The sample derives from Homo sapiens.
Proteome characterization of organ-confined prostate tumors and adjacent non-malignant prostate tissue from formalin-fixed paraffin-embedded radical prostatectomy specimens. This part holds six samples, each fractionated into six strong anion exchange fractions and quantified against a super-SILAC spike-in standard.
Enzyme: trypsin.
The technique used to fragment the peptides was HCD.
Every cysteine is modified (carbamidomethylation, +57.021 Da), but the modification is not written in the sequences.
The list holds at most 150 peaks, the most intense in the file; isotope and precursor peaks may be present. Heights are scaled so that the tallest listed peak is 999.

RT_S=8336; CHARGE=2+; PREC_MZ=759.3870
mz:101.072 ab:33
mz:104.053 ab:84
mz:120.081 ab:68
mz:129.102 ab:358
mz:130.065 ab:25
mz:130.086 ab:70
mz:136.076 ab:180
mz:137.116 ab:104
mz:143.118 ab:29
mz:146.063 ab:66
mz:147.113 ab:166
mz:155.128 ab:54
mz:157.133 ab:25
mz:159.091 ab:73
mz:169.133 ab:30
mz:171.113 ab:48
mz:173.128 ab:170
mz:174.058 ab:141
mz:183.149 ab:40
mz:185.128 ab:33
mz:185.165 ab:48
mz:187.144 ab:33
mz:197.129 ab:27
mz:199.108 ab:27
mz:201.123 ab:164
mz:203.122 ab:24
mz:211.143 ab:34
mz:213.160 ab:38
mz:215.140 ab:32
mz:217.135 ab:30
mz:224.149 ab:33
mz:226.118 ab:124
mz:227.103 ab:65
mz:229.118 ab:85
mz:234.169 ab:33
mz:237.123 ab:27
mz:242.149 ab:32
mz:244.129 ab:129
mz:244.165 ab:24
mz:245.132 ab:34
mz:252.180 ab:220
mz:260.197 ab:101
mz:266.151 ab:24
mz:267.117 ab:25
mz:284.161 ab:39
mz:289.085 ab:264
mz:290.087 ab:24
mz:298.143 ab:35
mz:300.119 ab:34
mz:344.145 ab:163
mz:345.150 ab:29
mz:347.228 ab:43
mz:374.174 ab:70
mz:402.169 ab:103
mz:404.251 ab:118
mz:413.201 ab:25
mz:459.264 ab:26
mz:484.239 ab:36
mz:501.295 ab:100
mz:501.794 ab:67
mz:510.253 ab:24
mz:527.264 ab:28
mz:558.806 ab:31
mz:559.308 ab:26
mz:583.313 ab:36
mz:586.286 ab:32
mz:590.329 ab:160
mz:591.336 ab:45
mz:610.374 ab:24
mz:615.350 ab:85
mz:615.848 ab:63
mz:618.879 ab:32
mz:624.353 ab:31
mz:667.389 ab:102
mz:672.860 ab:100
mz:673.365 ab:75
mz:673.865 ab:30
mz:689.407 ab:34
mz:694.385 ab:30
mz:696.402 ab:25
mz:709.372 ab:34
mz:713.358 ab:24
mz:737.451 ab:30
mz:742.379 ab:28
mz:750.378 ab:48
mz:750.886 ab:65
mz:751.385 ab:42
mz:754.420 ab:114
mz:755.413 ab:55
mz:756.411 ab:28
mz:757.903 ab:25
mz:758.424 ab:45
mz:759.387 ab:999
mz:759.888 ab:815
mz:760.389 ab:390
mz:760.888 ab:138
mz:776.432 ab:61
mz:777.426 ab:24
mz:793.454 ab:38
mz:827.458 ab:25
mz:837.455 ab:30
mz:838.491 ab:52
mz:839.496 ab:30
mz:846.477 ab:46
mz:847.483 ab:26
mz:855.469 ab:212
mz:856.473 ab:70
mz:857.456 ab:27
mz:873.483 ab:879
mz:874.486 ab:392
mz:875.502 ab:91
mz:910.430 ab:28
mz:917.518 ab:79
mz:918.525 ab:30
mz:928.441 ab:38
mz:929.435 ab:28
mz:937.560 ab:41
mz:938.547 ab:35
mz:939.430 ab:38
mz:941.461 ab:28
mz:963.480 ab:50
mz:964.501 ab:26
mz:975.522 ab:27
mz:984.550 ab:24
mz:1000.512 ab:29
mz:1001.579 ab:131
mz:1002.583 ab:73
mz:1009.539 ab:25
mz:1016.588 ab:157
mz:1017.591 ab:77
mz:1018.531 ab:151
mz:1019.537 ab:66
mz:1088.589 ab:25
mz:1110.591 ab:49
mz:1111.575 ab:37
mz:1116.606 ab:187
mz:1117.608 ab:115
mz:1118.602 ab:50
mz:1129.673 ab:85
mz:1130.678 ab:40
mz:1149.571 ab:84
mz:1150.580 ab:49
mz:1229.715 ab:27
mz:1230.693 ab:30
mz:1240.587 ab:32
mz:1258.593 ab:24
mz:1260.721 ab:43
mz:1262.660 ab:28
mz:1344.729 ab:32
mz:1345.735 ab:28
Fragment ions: 104.053 = imm M, 129.102 = y_1-H2O+, 130.086 = y_1-NH3+, 146.063 = a_1+, 147.113 = y_1+, 159.091 = imm W, 173.128 = internal SL-CO, 174.058 = b_1+, 201.123 = internal SL, 229.118 = internal DL, 244.129 = internal DK, 245.132 = internal DK isotope, 260.197 = y_2+, 266.151 = internal PSV-H2O, 284.161 = internal PSV, 289.085 = b_2+, 290.087 = b_2+ isotope, 344.145 = internal DLD, 345.150 = internal DLD isotope, 347.228 = y_3+, 374.174 = a_3+, 402.169 = b_3+, 404.251 = y_4+, 501.295 = y_9++, 501.794 = y_9++ isotope, 527.264 = internal PSVWG, 558.806 = y_10++, 559.308 = y_10++ isotope, 590.329 = y_5+, 591.336 = y_5+ isotope, 615.350 = y_11++, 615.848 = y_11++ isotope, 672.860 = y_12++, 673.365 = y_12++ isotope, 673.865 = y_12++ 2nd isotope, 750.378 = p-H2O++, 750.886 = p-H2O++ isotope, 751.385 = p-H2O++ 2nd isotope, 759.387 = p++, 759.888 = p++ isotope, 760.389 = p++ 2nd isotope, 760.888 = p++ 3rd isotope, 776.432 = y_7+, 855.469 = y_8-H2O+, 856.473 = y_8-H2O+ isotope, 873.483 = y_8+, 874.486 = y_8+ isotope, 910.430 = b_8-H2O+, 928.441 = b_8+, 984.550 = y_9-NH3+, 1001.579 = y_9+, 1002.583 = y_9+ isotope, 1116.606 = y_10+, 1117.608 = y_10+ isotope, 1118.602 = y_10+ 2nd isotope, 1344.729 = y_12+, 1345.735 = y_12+ isotope
Call: [Acetyl]-MDLDKPSVWGSLK
Confidence: 99%
Chemical formula: C68H108N16O21S
Mass error: -0.1 ppm
Intensity explained: 66%
Bond coverage: 11 of 12
From protein: Multiple C2 and transmembrane domain-containing protein 2 (MCTP2, Q6DN12)
Position in protein: 1-13
Precursor neutral mass: 1516.759 Da